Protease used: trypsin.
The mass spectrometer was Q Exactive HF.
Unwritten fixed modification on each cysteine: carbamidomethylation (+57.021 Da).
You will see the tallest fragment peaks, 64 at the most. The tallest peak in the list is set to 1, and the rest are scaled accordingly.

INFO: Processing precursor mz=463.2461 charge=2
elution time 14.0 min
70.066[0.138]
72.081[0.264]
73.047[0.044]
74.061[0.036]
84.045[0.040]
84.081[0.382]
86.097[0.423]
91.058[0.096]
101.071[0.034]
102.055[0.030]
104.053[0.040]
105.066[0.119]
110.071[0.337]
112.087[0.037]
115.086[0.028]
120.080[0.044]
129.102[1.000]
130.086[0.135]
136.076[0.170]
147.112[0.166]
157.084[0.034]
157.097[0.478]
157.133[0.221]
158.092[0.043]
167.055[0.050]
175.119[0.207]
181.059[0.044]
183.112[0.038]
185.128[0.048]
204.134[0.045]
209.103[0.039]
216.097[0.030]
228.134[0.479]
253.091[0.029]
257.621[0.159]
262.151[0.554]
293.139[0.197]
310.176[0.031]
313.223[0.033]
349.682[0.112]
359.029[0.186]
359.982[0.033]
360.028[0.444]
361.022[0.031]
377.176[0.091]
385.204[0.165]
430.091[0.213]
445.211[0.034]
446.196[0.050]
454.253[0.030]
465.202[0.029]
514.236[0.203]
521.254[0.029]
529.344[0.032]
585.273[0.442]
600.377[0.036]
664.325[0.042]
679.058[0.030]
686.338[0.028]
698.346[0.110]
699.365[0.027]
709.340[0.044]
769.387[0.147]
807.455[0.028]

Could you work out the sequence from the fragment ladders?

In neutral form, the 2+ precursor at m/z 463.2461 has a mass of 924.478 Da.

Series: y; read from: C-terminus; start: water plus a proton (19.018):
y1 175.119: +156.101 = R
y2 262.151: +87.032 = S
y3 377.176: +115.025 = D
y4 514.236: +137.060 = H
y5 585.273: +71.037 = A
y7 769.387: +184.114 = a gap (could be A + L/I, in either order)
MH+ exceeds the last y ion by 156.10, corresponding to a gap (could be R, or G + V, in either order)

b series, read from the N-terminus, starting from a proton (1.007):
b? 157.097: +156.090 = a gap (could be R, or G + V, in either order)
b? 228.134: +71.037 = A

From b 228.134, y 585.273 and the neutral mass: 113.09 = L/I

Together the steps give [156.090]ALAHDSR, with each open stretch written as its mass. Any L could be I.

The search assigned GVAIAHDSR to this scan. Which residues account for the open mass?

Gap 156.090 -> GV (156.090)
The peptide's calculated mass is 924.478 Da.

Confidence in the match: 0.99
Ion assignments: 72.081 V immonium; 86.097 L/I immonium; 110.071 H immonium; 112.087 R-NH3 immonium; 129.102 a2; 157.097 b2; 157.133 AI-CO internal; 158.092 y1-NH3; 175.119 y1; 185.128 AI internal; 209.103 AH internal; 228.134 b3; 253.091 HD internal; 257.621 y4++; 262.151 y2; 293.139 y5++; 349.682 y6++; 377.176 y3; 385.204 y7++; 514.236 y4; 585.273 y5; 769.387 y7